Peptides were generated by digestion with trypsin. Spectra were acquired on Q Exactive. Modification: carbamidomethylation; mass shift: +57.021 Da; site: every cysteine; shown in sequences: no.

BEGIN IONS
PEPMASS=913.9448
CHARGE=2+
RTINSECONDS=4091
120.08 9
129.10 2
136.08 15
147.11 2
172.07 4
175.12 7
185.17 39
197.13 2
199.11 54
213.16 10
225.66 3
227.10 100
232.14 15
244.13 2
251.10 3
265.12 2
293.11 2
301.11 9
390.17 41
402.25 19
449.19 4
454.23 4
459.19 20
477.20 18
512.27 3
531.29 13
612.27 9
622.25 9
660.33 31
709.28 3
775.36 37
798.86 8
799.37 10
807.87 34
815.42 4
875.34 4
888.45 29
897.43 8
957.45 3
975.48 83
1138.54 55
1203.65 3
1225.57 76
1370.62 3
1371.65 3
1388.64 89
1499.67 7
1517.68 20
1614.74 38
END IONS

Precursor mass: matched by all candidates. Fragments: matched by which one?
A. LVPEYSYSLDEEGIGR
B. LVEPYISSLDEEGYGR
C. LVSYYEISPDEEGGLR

LVPEYSYSLDEEGIGR, choice A.

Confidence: 99%
Matched peaks: y1 = 175.12, y2 = 232.14, y4 = 402.25, y5 = 531.29, y6 = 660.33, y7 = 775.36, y8 = 888.45, y9 = 975.48, y10 = 1138.54, y11 = 1225.57, y12 = 1388.64, y13 = 1517.68, y14 = 1614.74, y14^2 = 807.87, b2 = 213.16, y12-H2O = 1370.62, y13-H2O = 1499.67, y14-H2O^2 = 798.86, a2 = 185.17, int VP = 197.13, int PE-CO = 199.11, int PE = 227.10, int YS = 251.10, int EY-CO = 265.12, int EY = 293.11, int PEY = 390.17, int PEYS = 477.20, immonium Y = 136.08, y14-H2O^2+i = 799.37